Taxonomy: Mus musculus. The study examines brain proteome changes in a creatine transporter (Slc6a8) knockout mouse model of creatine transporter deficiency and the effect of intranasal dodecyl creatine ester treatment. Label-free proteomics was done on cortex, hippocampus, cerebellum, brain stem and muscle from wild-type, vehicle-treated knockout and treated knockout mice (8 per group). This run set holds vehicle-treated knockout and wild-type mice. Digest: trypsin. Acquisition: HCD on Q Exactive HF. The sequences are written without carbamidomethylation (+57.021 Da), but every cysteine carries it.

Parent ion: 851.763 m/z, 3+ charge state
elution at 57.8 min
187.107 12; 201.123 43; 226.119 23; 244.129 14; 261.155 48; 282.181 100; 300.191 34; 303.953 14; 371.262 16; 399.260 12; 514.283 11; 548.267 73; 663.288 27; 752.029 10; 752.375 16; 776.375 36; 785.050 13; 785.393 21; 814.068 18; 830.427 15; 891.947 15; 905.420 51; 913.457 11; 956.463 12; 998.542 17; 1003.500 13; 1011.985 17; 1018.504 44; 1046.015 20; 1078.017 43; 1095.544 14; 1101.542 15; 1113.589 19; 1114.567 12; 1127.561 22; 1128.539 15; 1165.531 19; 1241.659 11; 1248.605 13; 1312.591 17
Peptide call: LSVVDQEKVDKFM[Oxidation]IELDGTENK, probability 99%
Modified residues: oxidation on M13; Monoisotopic mass: 2552.2680 Da; Explained intensity: 88%; Cleavages seen: 17 of 21; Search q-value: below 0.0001; Species: Mus musculus; Residues the ladder does not order: K8-V9, G18-E20, N21-K22
Fragment ions: 261.16 y2 | 548.27 y5 | 663.29 y6 | 776.38 y7 | 905.42 y8 | 1018.50 y9 | 1165.53 y10 | 1312.59 y11 | 891.95 y15^2 | 956.46 y16^2 | 1078.02 y18^2 | 1127.56 y19^2 | 752.03 y19^3 | 785.05 y20^3 | 814.07 y21^3 | 201.12 b2 | 300.19 b3 | 399.26 b4 | 514.28 b5 | 998.54 b9 | 1113.59 b10 | 1241.66 b11 | 1003.50 b17^2 | 244.13 y2-NH3 | 1101.54 y10-CH4SO | 1248.61 y11-CH4SO | 1011.99 y17-NH3^2 | 1046.02 y18-CH4SO^2 | 1095.54 y19-CH4SO^2 | 282.18 b3-H2O | 371.26 a4 | 830.43 parent-CH4SO^3 | 187.11 internal SV